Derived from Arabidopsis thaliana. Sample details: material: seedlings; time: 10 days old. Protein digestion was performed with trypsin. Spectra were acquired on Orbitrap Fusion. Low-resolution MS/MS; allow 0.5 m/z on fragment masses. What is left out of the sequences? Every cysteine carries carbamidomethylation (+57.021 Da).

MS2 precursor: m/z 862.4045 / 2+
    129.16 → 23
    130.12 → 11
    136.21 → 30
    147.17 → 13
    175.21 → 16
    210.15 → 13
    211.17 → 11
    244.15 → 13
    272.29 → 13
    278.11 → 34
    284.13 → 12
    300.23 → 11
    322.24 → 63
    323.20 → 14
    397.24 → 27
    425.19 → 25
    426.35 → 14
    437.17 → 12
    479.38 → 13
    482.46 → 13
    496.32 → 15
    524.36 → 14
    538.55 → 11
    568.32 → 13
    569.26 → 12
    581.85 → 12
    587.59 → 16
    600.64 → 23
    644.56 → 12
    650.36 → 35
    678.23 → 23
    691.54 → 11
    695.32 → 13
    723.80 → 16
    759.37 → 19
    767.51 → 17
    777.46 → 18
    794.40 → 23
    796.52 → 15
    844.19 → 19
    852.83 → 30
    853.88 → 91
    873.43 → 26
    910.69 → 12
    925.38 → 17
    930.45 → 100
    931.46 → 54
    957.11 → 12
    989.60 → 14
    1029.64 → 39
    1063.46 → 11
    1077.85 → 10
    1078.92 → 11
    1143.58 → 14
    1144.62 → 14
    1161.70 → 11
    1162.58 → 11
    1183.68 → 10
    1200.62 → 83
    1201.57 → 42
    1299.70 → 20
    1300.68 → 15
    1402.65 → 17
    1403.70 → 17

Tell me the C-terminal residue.
It is arginine (R).

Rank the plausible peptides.
GGYFVGNVGPAHMDFR
Confidence: near certain
Alternatives: nothing close

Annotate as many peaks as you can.
136.21 imm(Y); 175.21 y1; 278.11 b3; 322.24 y2; 397.24 a4; 425.19 b4; 437.17 y3; 496.32 a5; 524.36 b5; 568.32 y4; 644.56 b13²⁺; 650.36 y12²⁺; 678.23 b7-NH3; 695.32 b7; 723.80 y13²⁺; 759.37 y6-NH3; 777.46 b8-NH3; 794.40 b8; 853.88 parent-H2O²⁺; 873.43 y7; 930.45 y8; 931.46 y8 M+1; 1029.64 y9; 1143.58 y10; 1200.62 y11; 1201.57 y11 M+1; 1299.70 y12; 1300.68 y12 M+1; 1402.65 b14; 1403.70 b14 M+1

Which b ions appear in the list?
b3, b4, b5, b7, b8, b13 and b14.

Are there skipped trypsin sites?
Zero missed sites.